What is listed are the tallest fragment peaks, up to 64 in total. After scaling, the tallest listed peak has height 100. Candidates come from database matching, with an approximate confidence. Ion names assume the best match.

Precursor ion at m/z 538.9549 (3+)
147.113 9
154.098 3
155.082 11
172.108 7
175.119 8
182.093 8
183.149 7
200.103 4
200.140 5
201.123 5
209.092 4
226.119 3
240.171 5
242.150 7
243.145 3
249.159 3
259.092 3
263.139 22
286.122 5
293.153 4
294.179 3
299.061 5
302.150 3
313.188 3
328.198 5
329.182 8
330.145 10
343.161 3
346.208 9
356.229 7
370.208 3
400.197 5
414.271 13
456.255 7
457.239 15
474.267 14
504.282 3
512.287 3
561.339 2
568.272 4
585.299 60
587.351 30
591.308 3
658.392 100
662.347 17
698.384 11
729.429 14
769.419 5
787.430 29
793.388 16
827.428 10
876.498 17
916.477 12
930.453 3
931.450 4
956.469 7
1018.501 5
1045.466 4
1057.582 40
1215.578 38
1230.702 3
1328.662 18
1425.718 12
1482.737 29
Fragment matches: 147.11 = y1, 172.11 = internal-QA-CO, 200.10 = internal-QA, 200.14 = y2-H2O, 201.12 = y2-NH3, 226.12 = b2-NH3, 242.15 = internal-LQ, 243.15 = b2, 259.09 = internal-EE, 293.15 = b5++, 294.18 = y5++, 313.19 = internal-ALQ, 328.20 = y3-H2O, 329.18 = y3-NH3, 343.16 = internal-LND, 346.21 = y3, 356.23 = b3, 370.21 = internal-LQQ, 456.26 = y4-H2O, 457.24 = y4-NH3, 474.27 = y4, 568.27 = b5-NH3, 585.30 = b5, 587.35 = y5, 658.39 = y6, 698.38 = b6, 769.42 = y7-H2O, 787.43 = y7, 827.43 = b7, 916.48 = y8, 956.47 = b8
Top candidate: NKLNDLEEALQQAK selected as M+1
ID confidence: highly likely
Chemical formula: C68H116N20O25 | Bond coverage: 10 of 13 | Precursor neutral mass: 1613.843 Da (M+1 peak)

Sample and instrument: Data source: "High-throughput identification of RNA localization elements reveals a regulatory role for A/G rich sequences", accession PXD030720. Source species: Mus musculus. Conditions of this sample: material: RNA pull-down eluate from differentiated neuronal cell lysate; extract: desthiobiotinylated RNA affinity purification. The digestion used trypsin. Instrument used: Q Exactive HF. Where isotope peaks gave a fragment's charge, it was converted to its singly charged m/z.